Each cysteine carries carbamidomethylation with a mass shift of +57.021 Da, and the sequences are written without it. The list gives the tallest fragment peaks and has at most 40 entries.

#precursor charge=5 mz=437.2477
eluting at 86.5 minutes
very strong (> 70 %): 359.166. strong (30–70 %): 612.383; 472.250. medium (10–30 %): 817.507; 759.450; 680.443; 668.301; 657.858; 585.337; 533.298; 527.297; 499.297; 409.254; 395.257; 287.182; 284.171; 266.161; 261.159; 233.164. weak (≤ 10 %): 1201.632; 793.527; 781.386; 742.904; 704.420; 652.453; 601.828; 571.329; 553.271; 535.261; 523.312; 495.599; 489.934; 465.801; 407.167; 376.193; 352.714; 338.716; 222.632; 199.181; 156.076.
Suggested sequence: RSDILLSLRPLHIDGPDHK (prob. 90%)
Molecular formula: C96H160N30O28 | Precursor mass error: +0.1 ppm | Share of listed intensity explained: 52% | Bonds covered: 8 of 18 | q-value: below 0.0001 | Protein match: Beta-crystallin B3 (Crybb3, Q9JJU9) | Location: 97-115 | Organism: Mus musculus
Peak identities:
mz,ion
359.166,b3
472.250,b4
284.171,y2
533.298,y14+++
585.337,b5
668.301,y6
266.161,y2-H2O
553.271,y5
742.904,y13++
407.167,int. GPDH
495.599,y13+++
535.261,y5-H2O
781.386,y7

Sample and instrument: The sample originates from Mus musculus. Sample conditions: material: retina; genotype: Pde6b rd10 homozygous; health: retinitis pigmentosa model; time: postnatal day 38; setting: dark rearing to postnatal day 28, then cyclic light rearing for 9 days; sex: female. Enzyme used for proteolysis: trypsin. Mass spectrometer: Q Exactive. Fragmentation method: HCD.